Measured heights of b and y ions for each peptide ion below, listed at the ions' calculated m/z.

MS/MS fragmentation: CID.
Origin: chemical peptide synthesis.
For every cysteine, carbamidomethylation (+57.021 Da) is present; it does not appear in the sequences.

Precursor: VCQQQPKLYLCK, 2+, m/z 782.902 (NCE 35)
- 260.106(6) <b(2)>
- 307.143(18) <y(2)>
- 388.165(7) <b(3)>
- 420.228(15) <y(3)>
- 435.219(1) <b(7) 2+>
- 461.265(1) <y(7) 2+>
- 516.224(13) <b(4)>
- 525.294(1) <y(8) 2+>
- 573.292(1) <b(9) 2+>
- 583.291(25) <y(4)>
- 589.324(1) <y(9) 2+>
- 629.834(3) <b(10) 2+>
- 644.282(52) <b(5)>
- 653.353(13) <y(10) 2+>
- 696.375(16) <y(5)>
- 709.850(4) <b(11) 2+>
- 733.368(28) <y(11) 2+>
- 741.335(3) <b(6)>
- 824.470(4) <y(6)>
- 869.430(3) <b(7)>
- 921.523(100) <y(7)>
- 982.514(17) <b(8)>
- 1049.581(12) <y(8)>
- 1145.577(14) <b(9)>
- 1177.640(10) <y(9)>
- 1258.661(18) <b(10)>
- 1305.698(8) <y(10)>
- 1418.692(5) <b(11)>
- 1465.729(1) <y(11)>

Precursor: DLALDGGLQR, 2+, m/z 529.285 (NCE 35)
- 175.119(6) <y(1)>
- 229.118(39) <b(2)>
- 300.155(70) <b(3)>
- 303.178(10) <y(2)>
- 323.169(1) <y(6) 2+>
- 379.711(3) <y(7) 2+>
- 413.239(39) <b(4)>
- 415.230(34) <y(8) 2+>
- 416.262(6) <y(3)>
- 473.283(10) <y(4)>
- 528.266(1) <b(5)>
- 530.305(1) <y(5)>
- 585.288(5) <b(6)>
- 642.309(3) <b(7)>
- 645.331(100) <y(6)>
- 755.393(8) <b(8)>
- 758.416(66) <y(7)>
- 829.453(53) <y(8)>
- 883.452(8) <b(9)>
- 942.537(1) <y(9)>

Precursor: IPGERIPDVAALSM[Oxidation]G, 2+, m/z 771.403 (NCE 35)
- 223.075(6) <y(2)>
- 268.166(1) <b(3)>
- 310.107(25) <y(3)>
- 382.227(2) <b(7) 2+>
- 397.208(4) <b(4)>
- 423.191(25) <y(4)>
- 489.274(1) <b(9) 2+>
- 494.228(23) <y(5)>
- 553.309(16) <b(5)>
- 560.311(28) <b(11) 2+>
- 565.265(23) <y(6)>
- 573.303(3) <y(11) 2+>
- 616.854(9) <b(12) 2+>
- 660.370(26) <b(13) 2+>
- 664.333(13) <y(7)>
- 666.335(46) <y(13) 2+>
- 666.393(46) <b(6)>
- 714.861(65) <y(14) 2+>
- 733.887(100) <b(14) 2+>
- 763.446(19) <b(7)>
- 779.360(1) <y(8)>
- 876.413(30) <y(9)>
- 878.473(24) <b(8)>
- 977.541(39) <b(9)>
- 989.497(4) <y(10)>
- 1048.579(52) <b(10)>
- 1119.616(58) <b(11)>
- 1145.598(4) <y(11)>
- 1232.700(49) <b(12)>
- 1274.641(1) <y(12)>
- 1319.732(19) <b(13)>
- 1331.662(4) <y(13)>
- 1428.715(1) <y(14)>

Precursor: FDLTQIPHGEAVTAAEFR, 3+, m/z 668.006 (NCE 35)
- 226.119(1) <y(3) 2+>
- 263.103(16) <b(2)>
- 297.156(1) <y(5) 2+>
- 322.187(6) <y(2)>
- 347.680(3) <y(6) 2+>
- 376.187(8) <b(3)>
- 397.214(1) <y(7) 2+>
- 451.230(5) <y(3)>
- 476.748(2) <b(8) 2+>
- 477.234(8) <b(4)>
- 497.254(1) <y(9) 2+>
- 505.259(1) <b(9) 2+>
- 522.267(15) <y(4)>
- 569.780(3) <b(10) 2+>
- 593.304(11) <y(5)>
- 594.294(10) <y(11) 2+>
- 605.293(14) <b(5)>
- 605.299(14) <b(11) 2+>
- 642.820(51) <y(12) 2+>
- 654.833(11) <b(12) 2+>
- 694.352(22) <y(6)>
- 699.362(37) <y(13) 2+>
- 705.357(6) <b(13) 2+>
- 718.377(11) <b(6)>
- 740.875(5) <b(14) 2+>
- 763.392(51) <y(14) 2+>
- 776.394(4) <b(15) 2+>
- 793.420(5) <y(7)>
- 813.915(77) <y(15) 2+>
- 815.430(23) <b(7)>
- 840.915(3) <b(16) 2+>
- 864.457(3) <y(8)>
- 870.457(100) <y(16) 2+>
- 914.449(2) <b(17) 2+>
- 927.971(16) <y(17) 2+>
- 952.489(1) <b(8)>
- 993.500(1) <y(9)>
- 1009.510(1) <b(9)>
- 1050.521(2) <y(10)>
- 1138.553(1) <b(10)>
- 1187.580(1) <y(11)>
- 1209.590(1) <b(11)>
- 1284.633(2) <y(12)>
- 1308.658(1) <b(12)>

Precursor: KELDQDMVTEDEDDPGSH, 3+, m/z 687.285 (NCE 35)
- 199.095(2) <y(4) 2+>
- 243.109(9) <y(2)>
- 258.145(2) <b(2)>
- 300.130(7) <y(3)>
- 314.122(17) <y(6) 2+>
- 365.174(2) <b(6) 2+>
- 371.229(5) <b(3)>
- 378.643(3) <y(7) 2+>
- 397.183(63) <y(4)>
- 430.695(4) <b(7) 2+>
- 436.157(3) <y(8) 2+>
- 480.229(15) <b(8) 2+>
- 486.256(4) <b(4)>
- 500.678(19) <y(9) 2+>
- 512.210(28) <y(5)>
- 530.753(12) <b(9) 2+>
- 551.202(53) <y(10) 2+>
- 595.274(39) <b(10) 2+>
- 600.736(25) <y(11) 2+>
- 614.314(48) <b(5)>
- 627.237(64) <y(6)>
- 652.787(41) <b(11) 2+>
- 666.256(100) <y(12) 2+>
- 717.309(47) <b(12) 2+>
- 729.341(17) <b(6)>
- 756.279(17) <y(7)>
- 774.822(47) <b(13) 2+>
- 787.799(1) <y(14) 2+>
- 832.336(48) <b(14) 2+>
- 860.382(34) <b(7)>
- 871.306(44) <y(8)>
- 880.862(5) <b(15) 2+>
- 909.373(3) <b(16) 2+>
- 959.450(58) <b(8)>
- 1000.349(16) <y(9)>
- 1060.498(23) <b(9)>
- 1101.397(22) <y(10)>
- 1189.541(9) <b(10)>
- 1200.465(7) <y(11)>
- 1304.568(3) <b(11)>

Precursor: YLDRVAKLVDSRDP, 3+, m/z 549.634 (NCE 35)
- 194.103(1) <y(3) 2+>
- 231.098(13) <y(2)>
- 277.155(10) <b(2)>
- 295.132(4) <y(5) 2+>
- 324.179(1) <b(5) 2+>
- 387.199(5) <y(3)>
- 392.182(5) <b(3)>
- 401.209(13) <y(7) 2+>
- 423.745(15) <b(7) 2+>
- 465.256(9) <y(8) 2+>
- 474.231(76) <y(4)>
- 480.287(100) <b(8) 2+>
- 500.775(14) <y(9) 2+>
- 529.821(50) <b(9) 2+>
- 587.335(23) <b(10) 2+>
- 589.258(86) <y(5)>
- 628.359(15) <y(11) 2+>
- 630.851(3) <b(11) 2+>
- 685.873(23) <y(12) 2+>
- 688.326(71) <y(6)>
- 708.902(13) <b(12) 2+>
- 718.388(35) <b(6)>
- 742.415(10) <y(13) 2+>
- 766.415(51) <b(13) 2+>
- 801.410(26) <y(7)>
- 846.483(41) <b(7)>
- 929.505(4) <y(8)>
- 959.567(7) <b(8)>
- 1000.542(1) <y(9)>
- 1058.636(1) <b(9)>
- 1173.663(1) <b(10)>

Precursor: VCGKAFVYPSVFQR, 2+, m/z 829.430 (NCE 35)
- 260.106(5) <b(2)>
- 303.178(1) <y(2)>
- 317.128(3) <b(3)>
- 445.223(10) <b(4)>
- 448.735(1) <y(7) 2+>
- 450.246(7) <y(3)>
- 463.234(1) <b(8) 2+>
- 498.269(12) <y(8) 2+>
- 516.260(15) <b(5)>
- 549.314(2) <y(4)>
- 555.276(1) <b(10) 2+>
- 607.322(1) <y(10) 2+>
- 636.346(5) <y(5)>
- 663.328(25) <b(6)>
- 671.369(4) <y(11) 2+>
- 678.344(1) <b(12) 2+>
- 699.880(18) <y(12) 2+>
- 733.399(83) <y(6)>
- 742.374(1) <b(13) 2+>
- 762.397(51) <b(7)>
- 779.895(12) <y(13) 2+>
- 896.462(100) <y(7)>
- 925.460(40) <b(8)>
- 995.531(49) <y(8)>
- 1022.513(1) <b(9)>
- 1109.545(1) <b(10)>
- 1142.599(62) <y(9)>
- 1208.613(5) <b(11)>
- 1213.636(53) <y(10)>
- 1341.731(1) <y(11)>
- 1355.682(2) <b(12)>
- 1398.753(6) <y(12)>
- 1483.740(1) <b(13)>
- 1558.783(1) <y(13)>

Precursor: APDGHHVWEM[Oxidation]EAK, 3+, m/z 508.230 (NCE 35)
- 147.113(1) <y(1)>
- 169.097(3) <b(2)>
- 218.150(14) <y(2)>
- 284.124(2) <b(3)>
- 308.135(8) <b(6) 2+>
- 312.139(1) <y(5) 2+>
- 341.146(1) <b(4)>
- 347.193(1) <y(3)>
- 357.670(15) <b(7) 2+>
- 405.179(3) <y(6) 2+>
- 450.709(5) <b(8) 2+>
- 454.713(11) <y(7) 2+>
- 478.204(9) <b(5)>
- 494.228(5) <y(4)>
- 515.230(1) <b(9) 2+>
- 523.242(7) <y(8) 2+>
- 588.748(5) <b(10) 2+>
- 591.772(7) <y(9) 2+>
- 615.263(10) <b(6)>
- 620.282(19) <y(10) 2+>
- 623.271(9) <y(5)>
- 653.269(48) <b(11) 2+>
- 677.796(100) <y(11) 2+>
- 688.788(9) <b(12) 2+>
- 714.332(4) <b(7)>
- 726.322(37) <y(12) 2+>
- 809.350(24) <y(6)>
- 900.411(1) <b(8)>
- 908.418(4) <y(7)>
- 1029.454(1) <b(9)>
- 1045.477(2) <y(8)>
- 1176.489(1) <b(10)>
- 1182.536(1) <y(9)>
- 1305.532(1) <b(11)>

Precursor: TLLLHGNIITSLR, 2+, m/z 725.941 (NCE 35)
- 215.139(9) <b(2)>
- 288.203(12) <y(2)>
- 318.197(6) <b(6) 2+>
- 328.223(21) <b(3)>
- 375.219(8) <b(7) 2+>
- 375.235(8) <y(3)>
- 437.261(3) <y(8) 2+>
- 441.307(8) <b(4)>
- 476.283(16) <y(4)>
- 488.303(3) <b(9) 2+>
- 505.791(41) <y(9) 2+>
- 538.827(2) <b(10) 2+>
- 562.333(19) <y(10) 2+>
- 578.366(30) <b(5)>
- 582.343(3) <b(11) 2+>
- 589.367(16) <y(5)>
- 618.875(40) <y(11) 2+>
- 635.388(10) <b(6)>
- 675.417(14) <y(12) 2+>
- 702.451(12) <y(6)>
- 749.430(7) <b(7)>
- 816.494(12) <y(7)>
- 862.515(7) <b(8)>
- 873.515(100) <y(8)>
- 975.599(10) <b(9)>
- 1010.574(97) <y(9)>
- 1076.646(12) <b(10)>
- 1123.658(18) <y(10)>
- 1163.678(6) <b(11)>
- 1236.742(8) <y(11)>
- 1276.762(8) <b(12)>